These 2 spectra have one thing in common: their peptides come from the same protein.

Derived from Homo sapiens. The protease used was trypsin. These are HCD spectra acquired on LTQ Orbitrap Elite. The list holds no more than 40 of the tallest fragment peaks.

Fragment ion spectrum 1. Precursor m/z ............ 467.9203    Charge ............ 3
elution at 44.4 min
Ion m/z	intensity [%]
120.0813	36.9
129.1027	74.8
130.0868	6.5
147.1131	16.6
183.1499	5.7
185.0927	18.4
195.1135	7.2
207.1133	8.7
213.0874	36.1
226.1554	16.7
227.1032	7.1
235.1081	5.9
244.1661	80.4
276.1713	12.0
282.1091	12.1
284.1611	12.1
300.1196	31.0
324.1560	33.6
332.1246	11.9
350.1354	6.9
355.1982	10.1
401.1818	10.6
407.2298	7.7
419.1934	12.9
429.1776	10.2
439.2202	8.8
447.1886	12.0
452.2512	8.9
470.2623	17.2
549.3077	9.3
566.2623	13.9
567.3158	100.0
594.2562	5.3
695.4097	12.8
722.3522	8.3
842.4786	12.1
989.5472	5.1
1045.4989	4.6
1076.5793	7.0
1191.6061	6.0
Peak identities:
- y1, 147.1131
- y2, 244.1661
- y4, 470.2623
- y5, 567.3158
- y5²⁺, 284.1611
- y6, 695.4097
- y7, 842.4786
- y8, 989.5472
- y9, 1076.5793
- y10, 1191.6061
- y1-H2O, 129.1027
- y1-NH3, 130.0868
- y2-H2O, 226.1554
- y3-H2O, 355.1982
- y4-H2O, 452.2512
- y5-H2O, 549.3077
- a2, 183.1499
- internal PD-CO, 185.0927
- internal PP, 195.1135
- internal SF-CO, 207.1133
- internal PD, 213.0874
- internal PE, 227.1032
- internal SF, 235.1081
- internal FK, 276.1713
- internal PDS-H2O, 282.1091
- internal PDS, 300.1196
- internal PPE, 324.1560
- internal DSF-H2O, 332.1246
- internal DSF, 350.1354
- internal PDSF, 447.1886
- internal PDSFF, 594.2562
- internal PDSFFK, 722.3522
- imm F, 120.0813
Top hit: LPDSFFKPPEPK 0.99

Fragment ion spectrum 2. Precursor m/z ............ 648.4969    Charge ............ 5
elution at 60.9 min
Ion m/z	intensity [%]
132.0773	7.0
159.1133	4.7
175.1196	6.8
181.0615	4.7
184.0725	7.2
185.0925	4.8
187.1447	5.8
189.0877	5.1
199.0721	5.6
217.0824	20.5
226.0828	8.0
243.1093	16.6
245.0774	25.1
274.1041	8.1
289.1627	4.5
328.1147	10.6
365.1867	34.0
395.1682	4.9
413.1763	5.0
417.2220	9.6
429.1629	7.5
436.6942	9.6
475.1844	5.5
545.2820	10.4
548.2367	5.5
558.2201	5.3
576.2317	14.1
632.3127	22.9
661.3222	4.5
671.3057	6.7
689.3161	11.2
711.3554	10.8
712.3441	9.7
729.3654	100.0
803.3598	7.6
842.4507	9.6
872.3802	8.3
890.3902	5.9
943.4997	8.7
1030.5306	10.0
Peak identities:
- y1, 175.1196
- y2, 289.1627
- y3, 417.2220
- y4, 545.2820
- y5, 632.3127
- y6, 729.3654
- y6²⁺, 365.1867
- y7, 842.4507
- y8, 943.4997
- y9, 1030.5306
- b4, 429.1629
- b5, 576.2317
- b6, 689.3161
- b7, 803.3598
- b8, 890.3902
- y6-H2O, 711.3554
- y6-NH3, 712.3441
- b5-H2O, 558.2201
- b6-H2O, 671.3057
- b8-H2O, 872.3802
- a5, 548.2367
- a6, 661.3222
- internal PS, 185.0925
- internal ST, 189.0877
- internal DT-H2O, 199.0721
- internal DT, 217.0824
- internal NQ, 243.1093
- internal DE, 245.0774
- internal DTG, 274.1041
- internal PDD, 328.1147
- internal PDDF, 475.1844
Top hit: TPDDFLNSVDEMDTGDTINQSTLPSQQNR 0.98

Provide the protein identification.
Transcriptional coactivator YAP1 (YAP1, P46937).

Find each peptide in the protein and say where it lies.
LPDSFFKPPEPK (91-102), TPDDFLNSVDEMDTGDTINQSTLPSQQNR (412-440).

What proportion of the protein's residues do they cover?
8% of the protein: 41 of 504 residues.